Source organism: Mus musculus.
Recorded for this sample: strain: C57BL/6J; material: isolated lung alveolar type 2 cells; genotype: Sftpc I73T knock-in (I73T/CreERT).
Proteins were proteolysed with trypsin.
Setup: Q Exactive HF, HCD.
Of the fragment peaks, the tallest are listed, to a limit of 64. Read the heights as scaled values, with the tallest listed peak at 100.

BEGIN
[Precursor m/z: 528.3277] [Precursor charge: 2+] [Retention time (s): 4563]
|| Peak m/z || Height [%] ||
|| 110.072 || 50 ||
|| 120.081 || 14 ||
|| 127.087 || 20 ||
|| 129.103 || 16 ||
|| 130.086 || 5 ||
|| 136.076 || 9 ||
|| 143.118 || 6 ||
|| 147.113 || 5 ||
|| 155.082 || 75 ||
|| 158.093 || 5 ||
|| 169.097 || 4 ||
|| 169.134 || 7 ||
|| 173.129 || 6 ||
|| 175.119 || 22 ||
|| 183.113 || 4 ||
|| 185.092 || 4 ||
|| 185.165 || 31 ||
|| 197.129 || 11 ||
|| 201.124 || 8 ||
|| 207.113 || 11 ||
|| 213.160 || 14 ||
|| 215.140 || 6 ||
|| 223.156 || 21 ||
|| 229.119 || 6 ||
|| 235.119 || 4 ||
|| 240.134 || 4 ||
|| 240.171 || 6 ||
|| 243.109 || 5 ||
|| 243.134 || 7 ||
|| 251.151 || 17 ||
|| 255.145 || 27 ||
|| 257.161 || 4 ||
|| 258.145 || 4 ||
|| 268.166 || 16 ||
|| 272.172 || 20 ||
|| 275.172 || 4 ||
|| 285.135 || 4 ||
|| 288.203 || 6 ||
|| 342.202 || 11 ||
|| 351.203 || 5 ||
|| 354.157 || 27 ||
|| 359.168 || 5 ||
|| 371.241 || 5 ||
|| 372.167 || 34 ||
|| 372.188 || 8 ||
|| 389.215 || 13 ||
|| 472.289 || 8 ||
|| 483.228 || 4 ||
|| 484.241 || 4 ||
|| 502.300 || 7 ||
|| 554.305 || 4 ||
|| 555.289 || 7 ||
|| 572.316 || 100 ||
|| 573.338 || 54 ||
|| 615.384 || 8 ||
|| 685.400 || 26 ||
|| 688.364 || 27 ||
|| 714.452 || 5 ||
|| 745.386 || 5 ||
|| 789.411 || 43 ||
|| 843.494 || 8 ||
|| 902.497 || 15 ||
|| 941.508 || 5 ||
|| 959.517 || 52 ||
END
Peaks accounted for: 147.113 -> y1+ +K; 275.172 -> y2+ +Q; 389.215 -> y3+ +N; 502.300 -> y4+ +L; 615.384 -> y5+ +L; 714.452 -> y6+ +V; 843.494 -> y7+ +E; 213.160 -> b2+ +VL; 342.202 -> b3+ +E; 129.103 -> y1-H2O+; 130.086 -> y1-NH3+; 257.161 -> y2-H2O+; 258.145 -> y2-NH3+; 372.188 -> y3-NH3+; 185.165 -> a2+
ID: VLEVLLNQK
Assignment confidence: fairly high, 90%
Competing matches: -
PTMs: none; Molecular formula: C48H86N12O14; Theoretical neutral mass: 1054.6386 Da; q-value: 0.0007; Neutral mass: 1054.641 Da